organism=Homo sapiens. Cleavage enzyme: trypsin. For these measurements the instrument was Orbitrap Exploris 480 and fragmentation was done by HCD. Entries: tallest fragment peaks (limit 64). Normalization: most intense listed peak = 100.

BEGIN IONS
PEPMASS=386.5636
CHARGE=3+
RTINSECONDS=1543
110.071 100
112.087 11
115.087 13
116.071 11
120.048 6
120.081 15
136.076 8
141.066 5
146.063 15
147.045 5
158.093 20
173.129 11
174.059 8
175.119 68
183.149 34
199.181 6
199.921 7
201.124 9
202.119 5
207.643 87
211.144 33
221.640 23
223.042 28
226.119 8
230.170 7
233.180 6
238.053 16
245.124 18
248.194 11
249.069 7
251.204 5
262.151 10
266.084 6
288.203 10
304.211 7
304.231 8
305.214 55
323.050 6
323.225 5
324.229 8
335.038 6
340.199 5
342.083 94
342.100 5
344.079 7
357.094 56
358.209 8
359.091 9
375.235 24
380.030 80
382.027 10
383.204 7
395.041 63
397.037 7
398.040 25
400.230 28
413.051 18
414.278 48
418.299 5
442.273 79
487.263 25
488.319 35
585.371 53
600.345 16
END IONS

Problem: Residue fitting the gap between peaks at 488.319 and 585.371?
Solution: The interval measures 97.052 and matches proline (P), residue mass 97.053.

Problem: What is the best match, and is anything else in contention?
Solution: (tmtpro)-HMPLLSR
Conf.: 99%

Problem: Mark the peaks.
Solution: 110.071 [imm. H], 112.087 [imm. R-NH3], 158.093 [y1-NH3], 175.119 [y1], 221.640 [b1++], 245.124 [y2-NH3], 262.151 [y2], 305.214 [intact tag], 324.229 [PLL internal], 358.209 [y3-NH3], 375.235 [y3], 414.278 [a1], 442.273 [b1], 488.319 [y4], 585.371 [y5]

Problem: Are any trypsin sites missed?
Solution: None were missed.

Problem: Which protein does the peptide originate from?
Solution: Lysine-specific demethylase 2A (KDM2A, Q9Y2K7), residues 1062 to 1068.

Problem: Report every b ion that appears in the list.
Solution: b1.